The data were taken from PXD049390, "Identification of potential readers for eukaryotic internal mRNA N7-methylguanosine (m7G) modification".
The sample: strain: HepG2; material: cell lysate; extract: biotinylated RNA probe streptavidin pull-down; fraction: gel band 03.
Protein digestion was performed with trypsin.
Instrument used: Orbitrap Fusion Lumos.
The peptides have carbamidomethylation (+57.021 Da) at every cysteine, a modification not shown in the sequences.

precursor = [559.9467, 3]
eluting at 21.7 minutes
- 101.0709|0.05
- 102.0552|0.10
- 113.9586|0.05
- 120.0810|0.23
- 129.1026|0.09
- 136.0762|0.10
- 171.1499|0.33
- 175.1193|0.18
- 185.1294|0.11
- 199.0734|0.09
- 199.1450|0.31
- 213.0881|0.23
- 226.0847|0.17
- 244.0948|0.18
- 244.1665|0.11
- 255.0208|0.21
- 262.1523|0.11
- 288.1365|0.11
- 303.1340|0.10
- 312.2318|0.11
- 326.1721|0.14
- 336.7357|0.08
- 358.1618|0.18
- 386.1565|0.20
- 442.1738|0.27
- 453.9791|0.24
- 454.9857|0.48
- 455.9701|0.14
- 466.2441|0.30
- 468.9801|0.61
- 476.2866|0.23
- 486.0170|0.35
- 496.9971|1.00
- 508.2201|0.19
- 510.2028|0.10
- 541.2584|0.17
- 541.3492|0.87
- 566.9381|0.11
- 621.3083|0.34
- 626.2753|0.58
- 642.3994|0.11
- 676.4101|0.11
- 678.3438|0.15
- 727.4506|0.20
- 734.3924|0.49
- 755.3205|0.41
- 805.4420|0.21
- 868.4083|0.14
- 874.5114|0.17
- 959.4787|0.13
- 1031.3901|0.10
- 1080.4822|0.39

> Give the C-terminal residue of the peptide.
Arginine, written R.

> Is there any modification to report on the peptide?
No reportable modification.

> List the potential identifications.
VVLASQPDLECGFSR 0.99

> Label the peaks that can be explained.
101.0709 imm Q
102.0552 imm E
120.0810 imm F
171.1499 a2
175.1193 y1
199.1450 b2
262.1523 y2
312.2318 b3
326.1721 internal PDL
358.1618 internal DLE
466.2441 y4
626.2753 y5
755.3205 y6
868.4083 y7
1080.4822 y9

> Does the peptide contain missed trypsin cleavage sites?
Missed sites: 0.

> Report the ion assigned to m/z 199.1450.
m/z 199.1450 represents b2, namely the first 2 residues (VV), charge 1+.

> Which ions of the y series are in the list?
y1, y2, y4, y5, y6, y7 and y9.